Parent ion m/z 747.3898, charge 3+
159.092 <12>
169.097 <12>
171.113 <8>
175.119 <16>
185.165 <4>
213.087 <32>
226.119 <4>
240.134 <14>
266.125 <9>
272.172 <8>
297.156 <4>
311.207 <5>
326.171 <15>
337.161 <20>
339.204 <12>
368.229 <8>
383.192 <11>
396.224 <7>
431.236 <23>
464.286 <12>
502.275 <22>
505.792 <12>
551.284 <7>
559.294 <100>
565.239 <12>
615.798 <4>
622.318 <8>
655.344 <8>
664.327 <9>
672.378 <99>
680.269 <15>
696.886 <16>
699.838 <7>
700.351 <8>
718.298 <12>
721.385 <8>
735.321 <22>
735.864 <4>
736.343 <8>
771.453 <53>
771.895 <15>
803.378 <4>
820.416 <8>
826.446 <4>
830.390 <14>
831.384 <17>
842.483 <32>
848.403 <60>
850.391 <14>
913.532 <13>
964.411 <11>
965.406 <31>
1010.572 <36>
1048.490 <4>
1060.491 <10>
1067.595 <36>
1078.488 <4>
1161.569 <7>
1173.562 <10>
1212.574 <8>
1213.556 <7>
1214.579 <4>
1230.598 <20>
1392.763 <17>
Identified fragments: 159.09 = immonium W, 169.10 = AP internal, 171.11 = LG internal, 175.12 = y1, 213.09 = PD internal, 226.12 = GPA internal, 240.13 = PAA internal, 266.13 = b2, 297.16 = GPAA internal, 326.17 = IPD internal, 337.16 = b3, 339.20 = LGPA internal, 383.19 = PDLG internal, 431.24 = y5, 502.28 = y6, 505.79 = y12^2, 551.28 = PDLGPA internal, 559.29 = y7, 615.80 = b11^2, 655.34 = y8-NH3, 664.33 = b12^2, 672.38 = y8, 696.89 = y16^2, 699.84 = b13^2, 718.30 = b6-NH3, 735.32 = b6, 771.45 = y9, 830.39 = b7-H2O, 831.38 = b7-NH3, 842.48 = y10, 848.40 = b7, 913.53 = y11, 1010.57 = y12, 1060.49 = b9, 1067.60 = y13, 1173.56 = b10, 1212.57 = b11-H2O, 1213.56 = b11-NH3, 1230.60 = b11, 1392.76 = y16
Best match: QHAPDWIPDLGPAAVIGAGGAAR
How sure: 0.99
Mods: none
Molecular formula: C100H154N30O29
Error: -1.0 ppm
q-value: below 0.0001
Observed mass: 2239.148 Da

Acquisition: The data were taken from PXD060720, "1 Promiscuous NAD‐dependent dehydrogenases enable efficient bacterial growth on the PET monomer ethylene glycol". Material from Paracoccus denitrificans SD1 was analysed. Conditions of this sample: material: cells. The protease here was trypsin. Recorded with HCD fragmentation (instrument: Orbitrap Exploris 480).